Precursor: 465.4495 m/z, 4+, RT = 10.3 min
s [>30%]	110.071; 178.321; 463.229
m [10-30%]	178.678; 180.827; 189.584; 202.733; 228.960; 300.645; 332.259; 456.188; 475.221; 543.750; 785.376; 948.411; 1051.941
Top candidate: HGSSSGSSSHYGQHGSGSR
Estimated confidence: fairly confident
Modified residues: none | Elemental formula: C72H107N29O30 | Theoretical neutral mass: 1857.7739 Da | Bond coverage: 5 of 18 | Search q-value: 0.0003 | Species: Homo sapiens | Neutral mass: 1857.769 Da | Order not fixed by the main ion series: H1-S5, G6-H10, G12-Q13, G15-R19
Fragment annotation: 110.071 imm H, 300.645 y6++, 456.188 b5+, 463.229 y5+, 785.376 y8+, 948.411 y9+

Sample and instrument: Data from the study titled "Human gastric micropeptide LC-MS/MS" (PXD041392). The sample was taken from Homo sapiens. Sample conditions: material: cells; strain: AGS gastric cancer cell line; extract: 3-10 kDa ultrafiltration fraction. Digested with trypsin. Data acquired on Orbitrap Fusion Lumos.